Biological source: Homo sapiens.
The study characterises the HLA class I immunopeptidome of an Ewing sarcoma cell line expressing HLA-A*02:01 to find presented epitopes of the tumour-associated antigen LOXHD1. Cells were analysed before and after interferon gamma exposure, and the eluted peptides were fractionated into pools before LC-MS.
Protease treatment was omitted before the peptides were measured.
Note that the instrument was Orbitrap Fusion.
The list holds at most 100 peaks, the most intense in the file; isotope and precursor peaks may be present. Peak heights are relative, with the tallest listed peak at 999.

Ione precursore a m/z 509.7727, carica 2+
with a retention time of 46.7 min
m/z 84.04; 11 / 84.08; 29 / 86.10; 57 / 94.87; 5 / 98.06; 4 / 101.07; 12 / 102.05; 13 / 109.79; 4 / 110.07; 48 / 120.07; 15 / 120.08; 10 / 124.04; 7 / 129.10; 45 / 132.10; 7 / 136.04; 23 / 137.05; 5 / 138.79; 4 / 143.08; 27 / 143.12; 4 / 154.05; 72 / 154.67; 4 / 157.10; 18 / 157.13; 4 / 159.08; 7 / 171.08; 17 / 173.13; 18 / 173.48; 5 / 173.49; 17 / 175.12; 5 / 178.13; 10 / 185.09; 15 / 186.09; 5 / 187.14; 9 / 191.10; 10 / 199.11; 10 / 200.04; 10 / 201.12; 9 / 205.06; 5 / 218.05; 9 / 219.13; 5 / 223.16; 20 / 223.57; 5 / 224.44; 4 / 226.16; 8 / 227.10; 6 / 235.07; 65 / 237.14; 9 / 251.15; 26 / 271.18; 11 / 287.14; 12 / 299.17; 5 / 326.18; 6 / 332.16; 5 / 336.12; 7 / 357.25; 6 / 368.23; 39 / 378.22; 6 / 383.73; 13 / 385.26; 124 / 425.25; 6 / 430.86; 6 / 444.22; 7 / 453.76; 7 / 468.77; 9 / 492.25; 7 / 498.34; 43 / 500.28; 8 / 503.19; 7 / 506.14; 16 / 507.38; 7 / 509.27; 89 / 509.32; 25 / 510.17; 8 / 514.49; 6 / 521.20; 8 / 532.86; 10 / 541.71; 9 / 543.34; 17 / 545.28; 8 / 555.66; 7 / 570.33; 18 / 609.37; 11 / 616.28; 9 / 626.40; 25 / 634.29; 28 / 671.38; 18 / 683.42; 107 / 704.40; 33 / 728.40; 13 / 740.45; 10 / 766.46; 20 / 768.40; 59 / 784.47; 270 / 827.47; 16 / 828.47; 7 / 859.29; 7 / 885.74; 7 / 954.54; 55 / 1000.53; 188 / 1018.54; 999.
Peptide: SM(ox)TGQIPRL
Estimated confidence: very high, 99%
Mods: oxidation on M2
Formula: C42H75N13O14S
Calculated monoisotopic mass: 1017.5277 Da
Precursor mass error: +3.1 ppm
Share of listed intensity explained: 60%
Cleavages seen: 6 of 8
Organism: Homo sapiens
Observed mass: 1017.531 Da
Explained peaks: 84.04 = imm. Q-NH3, 86.10 = imm. L/I, 101.07 = imm. Q, 132.10 = y1, 171.08 = b2-CH4SO, 235.07 = b2, 271.18 = y2-NH3, 287.14 = int TGQ, 299.17 = int GQI, 336.12 = b3, 368.23 = y3-NH3, 383.73 = y7-H2O++, 385.26 = y3, 444.22 = b8++, 498.34 = y4, 503.19 = b5-H2O, 521.20 = b5, 609.37 = y5-NH3, 616.28 = b6-H2O, 626.40 = y5, 634.29 = b6, 683.42 = y6, 766.46 = y7-H2O, 784.47 = y7, 1018.54 = parent